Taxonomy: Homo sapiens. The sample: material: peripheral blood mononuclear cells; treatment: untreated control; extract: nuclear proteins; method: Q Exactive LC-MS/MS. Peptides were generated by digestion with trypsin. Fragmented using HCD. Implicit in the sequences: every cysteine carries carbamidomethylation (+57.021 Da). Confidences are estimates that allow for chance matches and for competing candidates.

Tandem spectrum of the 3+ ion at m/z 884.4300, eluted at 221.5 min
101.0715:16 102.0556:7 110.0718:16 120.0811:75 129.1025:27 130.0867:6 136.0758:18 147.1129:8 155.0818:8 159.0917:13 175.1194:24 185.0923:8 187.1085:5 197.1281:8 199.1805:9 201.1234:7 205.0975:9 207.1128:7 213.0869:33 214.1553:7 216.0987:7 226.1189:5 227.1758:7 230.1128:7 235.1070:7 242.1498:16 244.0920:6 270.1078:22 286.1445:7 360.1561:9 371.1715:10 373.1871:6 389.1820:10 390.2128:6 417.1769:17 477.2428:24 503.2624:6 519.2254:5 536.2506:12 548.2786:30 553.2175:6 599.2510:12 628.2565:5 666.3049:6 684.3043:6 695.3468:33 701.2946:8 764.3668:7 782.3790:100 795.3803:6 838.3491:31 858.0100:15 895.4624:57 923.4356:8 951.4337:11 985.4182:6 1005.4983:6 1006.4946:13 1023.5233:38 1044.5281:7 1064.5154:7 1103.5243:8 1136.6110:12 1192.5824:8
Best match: FGPDFPGTHCLGDLLQLSFASSQR picked at isotope +1
Probability: 0.90
Share of listed intensity explained: 70%
Organism: Homo sapiens
Observed mass: 2650.268 Da (M+1 peak)
Residues whose order the peaks leave open: F1-G2, P3-D4, F5-D13, S22-Q23
Assigned peaks: 101.0715 = immonium Q, 110.0718 = immonium H, 120.0811 = immonium F, 155.0818 = internal-GP, 175.1194 = y1, 185.0923 = internal-PD-CO, 199.1805 = internal-LL-CO, 201.1234 = internal-LS, 205.0975 = b2, 207.1128 = internal-SF-CO, 213.0869 = internal-PD, 214.1553 = internal-LQ-CO, 216.0987 = internal-SQ, 227.1758 = internal-LL, 235.1070 = internal-SF, 242.1498 = internal-LQ, 270.1078 = internal-GPD, 360.1561 = internal-PDF, 373.1871 = y3-NH3, 389.1820 = a4, 390.2128 = y3, 417.1769 = b4, 477.2428 = y4, 503.2624 = y9-H2O^2, 548.2786 = y5, 553.2175 = internal-PGTHC, 666.3049 = internal-PGTHCL, 695.3468 = y6, 701.2946 = b13^2, 764.3668 = y7-H2O, 782.3790 = y7, 895.4624 = y8, 1006.4946 = y9-NH3, 1023.5233 = y9, 1136.6110 = y10